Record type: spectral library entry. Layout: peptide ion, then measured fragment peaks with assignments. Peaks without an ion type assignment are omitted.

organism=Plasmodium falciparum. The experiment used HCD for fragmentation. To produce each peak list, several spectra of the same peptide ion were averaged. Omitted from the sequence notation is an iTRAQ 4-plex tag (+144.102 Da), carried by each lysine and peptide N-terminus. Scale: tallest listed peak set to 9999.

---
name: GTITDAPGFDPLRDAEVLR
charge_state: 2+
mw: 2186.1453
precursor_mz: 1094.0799
x: [145.109, 175.119, 303.180, 387.272, 388.269, 416.264, 417.179, 482.275, 499.303, 517.313, 534.812, 587.351, 614.329, 675.380, 682.354, 685.365, 702.382, 703.376, 734.392, 742.897, 778.416, 900.951, 1051.590, 1068.618, 1085.070, 1085.575, 1119.544, 1467.768]
abundance: [611, 3214, 1122, 1217, 1957, 1352, 607, 446, 568, 513, 5164, 3188, 622, 334, 529, 408, 644, 3747, 378, 1047, 9999, 341, 2629, 5342, 786, 1835, 2437, 362]
assignment: ["whole tag", "y1+", "b2+", "y3+", "a3+", "b3+", "PGFD internal", "DPLR internal", "b4-H2O+", "b4+", "y9++", "y5+", "b5-H2O+", "a6+", "PLRDAE internal", "b6-H2O+", "y6+", "b6+", "b13-H2O++", "y13++", "y14++", "b16++", "y9-NH3+", "y9+", "precursor-H2O++", "precursor-NH3++", "b10+", "b13-H2O+"]
Reliability: 0.99

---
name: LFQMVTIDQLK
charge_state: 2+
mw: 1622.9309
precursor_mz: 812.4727
x: [145.108, 183.112, 187.144, 201.123, 215.138, 230.197, 244.092, 258.192, 274.188, 276.134, 291.214, 377.267, 404.299, 405.261, 505.325, 514.347, 532.358, 533.320, 630.359, 636.366, 647.385, 664.361, 735.435, 760.468, 763.427, 803.462, 803.961, 804.461, 843.506, 846.467, 861.516, 864.475, 942.571, 959.555, 960.585, 1091.624, 1219.679, 1366.746, 1367.756]
abundance: [1452, 316, 356, 150, 230, 336, 281, 551, 212, 435, 5263, 161, 3481, 655, 1759, 2062, 3010, 9999, 197, 1803, 4404, 4741, 259, 1651, 2251, 293, 527, 665, 176, 1345, 4504, 715, 223, 384, 2225, 863, 172, 183, 222]
assignment: ["whole tag", "VT-H2O internal", "TI-CO internal", "VT internal", "TI internal", "a1+", "DQ internal", "b1+", "y1-NH3+", "FQ internal", "y1+", "a2+", "y2+", "b2+", "a3+", "y3-H2O+", "y3+", "b3+", "y4-NH3+", "a4+", "y4+", "b4+", "a5+", "y5+", "b5+", "precursor-H2O++", "precursor-NH3++", "precursor-NH3++ M+1", "y6-H2O+", "b6-H2O+", "y6+", "b6+", "y7-H2O+", "b7-H2O+", "y7+", "y8+", "y9+", "y10+", "y10+ M+1"]
Reliability: 0.99

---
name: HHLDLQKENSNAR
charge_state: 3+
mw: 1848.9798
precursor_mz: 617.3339
x: [110.071, 145.109, 175.119, 282.169, 419.226, 537.274, 545.794, 561.276, 602.331, 647.339, 659.847, 690.317, 716.387, 716.892, 784.919, 785.419, 1203.651, 1318.687]
abundance: [3247, 2745, 3137, 1755, 1431, 1672, 1482, 1707, 5560, 2364, 3245, 3607, 6541, 6831, 7635, 9999, 2023, 2010]
assignment: ["Imm-H", "whole tag", "y1+", "b1+", "b2+", "y8-NH3++", "y8++", "y5+", "y9++", "b4+", "y10++", "y6+", "y11++", "y11++ M+1", "y12++", "y12++ M+1", "y9+", "y10+"]
Reliability: 0.99